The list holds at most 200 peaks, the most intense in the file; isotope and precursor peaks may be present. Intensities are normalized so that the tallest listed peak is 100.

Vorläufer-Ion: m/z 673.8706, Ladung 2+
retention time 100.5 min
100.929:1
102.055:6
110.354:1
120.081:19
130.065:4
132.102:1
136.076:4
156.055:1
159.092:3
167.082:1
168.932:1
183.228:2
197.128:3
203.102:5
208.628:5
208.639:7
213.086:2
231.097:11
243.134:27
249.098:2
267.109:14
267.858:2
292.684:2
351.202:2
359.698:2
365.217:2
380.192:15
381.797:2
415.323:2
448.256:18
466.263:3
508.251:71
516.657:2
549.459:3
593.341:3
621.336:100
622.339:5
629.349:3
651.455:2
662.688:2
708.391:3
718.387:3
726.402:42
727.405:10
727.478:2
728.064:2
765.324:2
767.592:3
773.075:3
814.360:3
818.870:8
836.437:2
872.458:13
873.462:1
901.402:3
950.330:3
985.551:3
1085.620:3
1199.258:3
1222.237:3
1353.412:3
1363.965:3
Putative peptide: [+42.0106]-SHIQIPPGLTEL
Match confidence: 99%
Mass error: +1.8 ppm; Explained intensity: 72%; Backbone bonds with an ion: 8 of 11; Neutral mass: 1345.727 Da; Residues whose order the peaks leave open: S1-H2, P7-G8, T10-E11
Interpreted peaks: 132.102 (y1 +L) | 629.349 (y6) | 726.402 (y7 +P) | 267.109 (b2 +[+42.0106]-SH) | 380.192 (b3 +I) | 508.251 (b4 +Q) | 621.336 (b5 +I) | 718.387 (b6 +P) | 359.698 (b6²⁺) | 872.458 (b8 +PG) | 985.551 (b9 +L) | 243.134 (y2-H2O) | 708.391 (y7-H2O) | 249.098 (b2-H2O) | 102.055 (a1) | 593.341 (a5) | 203.102 (int. TE-CO) | 213.086 (int. TE-H2O) | 231.097 (int. TE) | 365.217 (int. IPPG) | 466.263 (int. PPGLT) | 622.339 (b5 iso1) | 727.405 (y7 iso1) | 873.462 (b8 iso1)

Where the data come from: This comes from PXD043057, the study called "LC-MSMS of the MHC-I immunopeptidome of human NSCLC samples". Sample from Homo sapiens. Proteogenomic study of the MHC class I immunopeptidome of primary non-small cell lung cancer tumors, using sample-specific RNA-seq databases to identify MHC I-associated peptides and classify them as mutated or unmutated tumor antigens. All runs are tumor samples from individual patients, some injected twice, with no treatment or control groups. Recorded for this sample: material: lung tumor tissue; clinical group: non-small cell lung carcinoma; extract: MHC class I immunoprecipitation (W6/32), eluted peptides. A protease was not used on the sample before the peptides were measured. The peptides were measured on orbitrap.